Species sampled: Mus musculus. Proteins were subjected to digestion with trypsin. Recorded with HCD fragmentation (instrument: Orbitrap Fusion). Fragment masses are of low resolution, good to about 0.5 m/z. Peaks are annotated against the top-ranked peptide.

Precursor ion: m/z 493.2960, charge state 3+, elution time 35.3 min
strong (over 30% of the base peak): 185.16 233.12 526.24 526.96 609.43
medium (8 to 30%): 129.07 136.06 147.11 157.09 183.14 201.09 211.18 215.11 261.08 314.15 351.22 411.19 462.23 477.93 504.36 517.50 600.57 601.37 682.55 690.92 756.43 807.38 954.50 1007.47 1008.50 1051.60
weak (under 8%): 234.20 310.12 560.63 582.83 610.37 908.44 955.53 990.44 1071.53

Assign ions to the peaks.
mz,ion
147.11,y1 +K
756.43,y7
954.50,y9 +PT
477.93,y9++
1051.60,y10 +P
526.24,y10++
351.22,y10+++
582.83,y11++ +L
185.16,b2 +LA
314.15,b3 +E
129.07,y1-H2O
201.09,y2-NH3
517.50,y10-H2O++
1071.53,b10-NH3
157.09,a2
955.53,y9 isotope

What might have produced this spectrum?
LAELPPTPLRATAK
Probability: 99%

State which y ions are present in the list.
y1, y7, y9, y10 and y11.

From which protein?
Neuron navigator 1 (Nav1, Q8CH77), residues 779 to 792.